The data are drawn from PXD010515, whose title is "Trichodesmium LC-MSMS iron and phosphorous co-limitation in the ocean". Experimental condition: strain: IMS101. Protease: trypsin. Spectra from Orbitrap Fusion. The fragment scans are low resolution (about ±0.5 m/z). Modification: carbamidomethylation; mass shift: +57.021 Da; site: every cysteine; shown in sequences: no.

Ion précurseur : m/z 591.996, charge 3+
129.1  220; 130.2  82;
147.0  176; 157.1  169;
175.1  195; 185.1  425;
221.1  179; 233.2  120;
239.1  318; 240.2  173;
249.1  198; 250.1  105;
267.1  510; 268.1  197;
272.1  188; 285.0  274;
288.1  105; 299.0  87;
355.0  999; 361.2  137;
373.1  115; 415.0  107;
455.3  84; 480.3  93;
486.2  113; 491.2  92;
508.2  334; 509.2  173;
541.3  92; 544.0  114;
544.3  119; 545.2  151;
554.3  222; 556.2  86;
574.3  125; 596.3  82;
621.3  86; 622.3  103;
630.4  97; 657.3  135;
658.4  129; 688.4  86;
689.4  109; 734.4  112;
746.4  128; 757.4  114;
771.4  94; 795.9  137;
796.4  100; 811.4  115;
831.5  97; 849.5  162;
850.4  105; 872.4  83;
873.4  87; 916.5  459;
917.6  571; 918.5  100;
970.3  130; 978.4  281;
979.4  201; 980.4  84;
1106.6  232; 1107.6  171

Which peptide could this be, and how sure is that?
LAVDVGLKEDLIFADR
Conf.: confident

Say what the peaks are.
157.1 a2 or y1-18
175.1 y1
185.1 b2
272.1 y2-18
361.2 y3
480.3 b5-18
491.2 y4-17
508.2 y4
554.3 y9^2 or y15^3
621.3 y5
688.4 y12^2
734.4 y6
795.9 y14^2
796.4 b8
849.5 y7
850.4 y7 isotope
978.4 y8
979.4 y8 isotope
1106.6 y9
1107.6 y9 isotope

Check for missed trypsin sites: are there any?
The peptide has 1, after K8.

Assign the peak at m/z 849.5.
Assignment for m/z 849.5: y7, i.e. the last 7 residues (DLIFADR), charge 1+.